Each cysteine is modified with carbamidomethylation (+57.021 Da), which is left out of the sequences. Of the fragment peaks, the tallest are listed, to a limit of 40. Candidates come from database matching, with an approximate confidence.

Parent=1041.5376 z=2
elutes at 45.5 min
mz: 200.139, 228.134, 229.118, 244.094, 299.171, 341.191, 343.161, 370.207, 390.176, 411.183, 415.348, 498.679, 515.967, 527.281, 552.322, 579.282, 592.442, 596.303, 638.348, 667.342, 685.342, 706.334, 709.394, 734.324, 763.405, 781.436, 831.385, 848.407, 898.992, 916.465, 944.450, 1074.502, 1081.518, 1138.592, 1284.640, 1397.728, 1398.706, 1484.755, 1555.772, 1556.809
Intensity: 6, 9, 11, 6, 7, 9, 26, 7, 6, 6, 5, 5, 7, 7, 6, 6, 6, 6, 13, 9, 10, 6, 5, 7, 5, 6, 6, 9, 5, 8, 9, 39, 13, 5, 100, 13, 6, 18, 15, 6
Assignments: 200.139 internal NL-CO; 228.134 internal NL; 229.118 b2; 244.094 internal EN; 299.171 internal NLA; 341.191 y3; 343.161 b3; 370.207 internal NLAA; 527.281 b5; 667.342 b7-H2O; 831.385 y7-NH3; 848.407 y7; 1074.502 y9; 1284.640 y11; 1397.728 b13; 1484.755 y13
Top candidate: VENLAASLPLPEYCALHGK
Confidence: near certain, 99%
Could also be: n/a
Modifications: only the fixed ones; Chemical formula: C93H148N24O28S; Explained intensity: 62%; Bond coverage: 9 of 18; Measured neutral mass: 2081.061 Da

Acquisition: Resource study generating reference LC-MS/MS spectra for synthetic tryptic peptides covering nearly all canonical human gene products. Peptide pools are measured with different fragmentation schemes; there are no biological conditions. Fragmentation: HCD. No biological sample was used; the peptides were synthesised.